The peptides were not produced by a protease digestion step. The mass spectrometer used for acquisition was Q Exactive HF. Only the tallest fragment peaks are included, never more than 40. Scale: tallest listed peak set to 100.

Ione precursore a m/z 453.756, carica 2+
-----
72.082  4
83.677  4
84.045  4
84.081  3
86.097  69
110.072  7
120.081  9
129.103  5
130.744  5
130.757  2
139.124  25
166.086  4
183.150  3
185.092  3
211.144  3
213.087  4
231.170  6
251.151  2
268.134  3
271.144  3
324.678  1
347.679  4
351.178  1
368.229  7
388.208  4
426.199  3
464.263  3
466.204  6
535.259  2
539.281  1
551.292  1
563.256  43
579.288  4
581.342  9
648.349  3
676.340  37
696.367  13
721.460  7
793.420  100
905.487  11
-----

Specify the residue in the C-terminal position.
Valine (V)

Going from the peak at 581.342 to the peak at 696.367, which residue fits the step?
The distance between the peaks is 115.025, which fits the residue mass of aspartate (D), 115.027.

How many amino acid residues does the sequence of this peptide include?
Length: 9 residues.

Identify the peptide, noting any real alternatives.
{"IPDGGVHIV": 0.99}

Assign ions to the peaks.
y2 +IV	231.17
y3 +H	368.23
y6 +GGV	581.34
y7 +D	696.37
y8 +P	793.42
b2 +IP	211.14
b6	539.28
b7 +H	676.34
y8-H2O++	388.21
a2	183.15
a7	648.35
int. PD-CO	185.09
int. PD	213.09
int. HI	251.15
int. GGVH	351.18
int. PDGGV	426.20
int. PDGGVH	563.26
V immonium	72.08
L/I immonium	86.10
H immonium	110.07

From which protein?
RNA-binding protein 12 (RBM12, Q9NTZ6), residues 28 to 36.

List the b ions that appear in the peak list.
b2, b6 and b7.

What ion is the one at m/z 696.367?
The annotation at m/z 696.367 is y7, which stands for the last 7 residues (DGGVHIV), charge 1+.

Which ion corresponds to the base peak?
At m/z 793.420: y8, corresponding to the last 8 residues (PDGGVHIV), charge 1+.